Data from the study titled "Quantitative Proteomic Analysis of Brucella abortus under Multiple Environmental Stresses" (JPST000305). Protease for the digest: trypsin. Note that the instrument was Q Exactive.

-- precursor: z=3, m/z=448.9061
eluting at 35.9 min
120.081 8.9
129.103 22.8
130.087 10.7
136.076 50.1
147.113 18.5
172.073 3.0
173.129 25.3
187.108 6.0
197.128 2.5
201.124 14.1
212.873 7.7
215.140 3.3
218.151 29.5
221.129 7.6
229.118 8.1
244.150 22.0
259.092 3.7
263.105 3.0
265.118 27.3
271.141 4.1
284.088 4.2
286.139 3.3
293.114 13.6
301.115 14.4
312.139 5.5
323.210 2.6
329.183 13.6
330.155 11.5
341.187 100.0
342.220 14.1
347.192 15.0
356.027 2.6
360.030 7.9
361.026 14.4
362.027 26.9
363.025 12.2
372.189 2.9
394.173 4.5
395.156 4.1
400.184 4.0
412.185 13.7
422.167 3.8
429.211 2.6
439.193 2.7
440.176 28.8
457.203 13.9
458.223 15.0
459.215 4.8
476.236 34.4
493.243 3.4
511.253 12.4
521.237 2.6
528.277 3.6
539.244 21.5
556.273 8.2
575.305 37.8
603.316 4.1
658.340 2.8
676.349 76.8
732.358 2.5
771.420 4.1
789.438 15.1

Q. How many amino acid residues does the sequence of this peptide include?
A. 13 residues long.

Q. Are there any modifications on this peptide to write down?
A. No, there is none to report.

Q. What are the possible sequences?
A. VGNEGVITVEEAK
Chance of being right: 99%
Next best: -

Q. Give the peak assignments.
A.
* 676.349 = y6
* 575.305 = y5
* 476.236 = y4
* 218.151 = y2
* 440.176 = b5-NH3
* 129.103 = a2
* 539.244 = b6-NH3
* 147.113 = y1
* 789.438 = y7
* 347.192 = y3
* 458.223 = y4-H2O
* 301.115 = int. GNE
* 201.124 = y2-NH3
* 457.203 = b5
* 329.183 = y3-H2O
* 130.087 = y1-NH3
* 556.273 = b6
* 229.118 = int. VE
* 271.141 = b3
* 771.420 = y7-H2O
* 400.184 = b4
* 259.092 = int. EE
* 528.277 = a6
* 215.140 = int. IT
* 286.139 = int. EGV
* 172.073 = int. GN
* 372.189 = a4
* 658.340 = y6-H2O
* 439.193 = b5-H2O
* 429.211 = a5
* 197.128 = int. IT-H2O